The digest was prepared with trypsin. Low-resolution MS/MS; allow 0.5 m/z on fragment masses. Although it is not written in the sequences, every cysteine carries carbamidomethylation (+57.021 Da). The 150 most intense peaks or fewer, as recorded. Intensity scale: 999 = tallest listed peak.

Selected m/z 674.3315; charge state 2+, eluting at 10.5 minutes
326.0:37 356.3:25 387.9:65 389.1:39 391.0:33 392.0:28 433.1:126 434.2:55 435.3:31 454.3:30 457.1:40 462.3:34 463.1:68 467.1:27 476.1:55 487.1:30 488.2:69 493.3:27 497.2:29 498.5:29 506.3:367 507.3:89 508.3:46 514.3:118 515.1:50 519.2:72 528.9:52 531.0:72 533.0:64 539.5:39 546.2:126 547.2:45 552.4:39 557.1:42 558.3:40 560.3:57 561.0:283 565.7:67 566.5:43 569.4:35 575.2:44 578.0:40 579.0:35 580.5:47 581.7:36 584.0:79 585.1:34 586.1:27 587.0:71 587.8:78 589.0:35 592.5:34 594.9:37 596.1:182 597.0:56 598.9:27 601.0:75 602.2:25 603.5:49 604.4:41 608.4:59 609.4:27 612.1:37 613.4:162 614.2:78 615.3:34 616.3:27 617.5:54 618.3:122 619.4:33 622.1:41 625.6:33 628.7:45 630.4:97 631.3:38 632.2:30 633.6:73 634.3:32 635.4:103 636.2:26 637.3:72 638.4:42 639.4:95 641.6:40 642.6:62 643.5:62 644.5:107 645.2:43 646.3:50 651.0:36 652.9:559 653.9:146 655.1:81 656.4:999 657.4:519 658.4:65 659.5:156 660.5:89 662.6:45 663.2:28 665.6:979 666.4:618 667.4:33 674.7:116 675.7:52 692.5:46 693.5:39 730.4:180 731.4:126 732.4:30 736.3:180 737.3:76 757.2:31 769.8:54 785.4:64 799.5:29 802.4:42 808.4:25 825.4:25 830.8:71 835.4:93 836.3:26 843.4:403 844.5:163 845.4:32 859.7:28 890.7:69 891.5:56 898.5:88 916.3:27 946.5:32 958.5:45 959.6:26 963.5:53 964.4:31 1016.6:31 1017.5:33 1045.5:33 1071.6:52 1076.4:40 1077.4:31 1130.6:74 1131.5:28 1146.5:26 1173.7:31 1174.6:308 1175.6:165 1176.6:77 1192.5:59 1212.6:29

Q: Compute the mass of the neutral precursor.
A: It is 1346.648 Da, since (m/z − 1.00728) × 2 gives that value.

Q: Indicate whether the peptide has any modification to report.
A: Yes, it has oxidation on M1.

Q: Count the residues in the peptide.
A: Length: 11 residues.

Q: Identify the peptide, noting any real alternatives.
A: M(ox)ENNLALLEER
Match probability: 99%
Other possibilities: none

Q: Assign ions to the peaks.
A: 433.1 is y3, 546.2 is y4, 659.5 is y5, 730.4 is y6, 843.4 is y7, 1071.6 is y9, 391.0 is b3, 618.3 is b5, 802.4 is b7, 487.1 is b4-H2O, 488.2 is b4-NH3, 898.5 is b8-NH3, 665.6 is precursor-H2O 2+, 547.2 is y4 iso1, 619.4 is b5 iso1, 844.5 is y7 iso1